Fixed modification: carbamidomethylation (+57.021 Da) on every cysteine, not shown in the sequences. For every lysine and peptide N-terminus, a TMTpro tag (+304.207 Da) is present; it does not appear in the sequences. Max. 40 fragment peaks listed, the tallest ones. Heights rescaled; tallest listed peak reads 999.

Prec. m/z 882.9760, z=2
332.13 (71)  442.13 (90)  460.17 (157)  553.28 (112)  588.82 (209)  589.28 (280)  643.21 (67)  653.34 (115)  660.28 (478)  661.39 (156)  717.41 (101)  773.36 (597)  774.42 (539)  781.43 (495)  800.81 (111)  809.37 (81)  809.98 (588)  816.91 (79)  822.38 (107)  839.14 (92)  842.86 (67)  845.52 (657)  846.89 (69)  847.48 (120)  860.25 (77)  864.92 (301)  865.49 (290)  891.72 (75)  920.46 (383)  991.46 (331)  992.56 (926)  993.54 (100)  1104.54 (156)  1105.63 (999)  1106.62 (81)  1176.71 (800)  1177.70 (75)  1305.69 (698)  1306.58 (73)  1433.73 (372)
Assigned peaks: {"y3 +QGQ": 332.13, "y4 +Q": 460.17, "y5 +E": 589.28, "y6 +A": 660.28, "y7 +L": 773.36, "y8 +F": 920.46, "y9 +A": 991.46, "y10 +L": 1104.54, "b3 +QDL": 661.39, "b5 +LA": 845.52, "b6 +F": 992.56, "b7 +L": 1105.63, "b8 +A": 1176.71, "b9 +E": 1305.69, "b10 +Q": 1433.73, "y4-H2O": 442.13, "b6 iso1": 993.54, "b7 iso1": 1106.62, "b8 iso1": 1177.70, "b9 iso1": 1306.58}
Candidates:
1) QDLLAFLAEQQGQ	very high
Calculated monoisotopic mass: 1763.9379 Da
Matched intensity: 67%
Cleavages seen: 8 of 12
Protein match: Cystathionine beta-synthase (KY5_3275c, A0A291Q9Y4)
Residues: 451-463
Taxon: Streptomyces formicae
Precursor neutral mass: 1763.937 Da

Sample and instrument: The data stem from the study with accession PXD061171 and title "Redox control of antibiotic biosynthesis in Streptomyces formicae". Source organism: Streptomyces formicae. The sample: material: whole-cell biomass; medium: SFM agar; time: 5 days growth. The protease here was trypsin. The instrument was Orbitrap Eclipse, and the fragmentation method was CID. The fragment scans are low resolution (about ±0.5 m/z).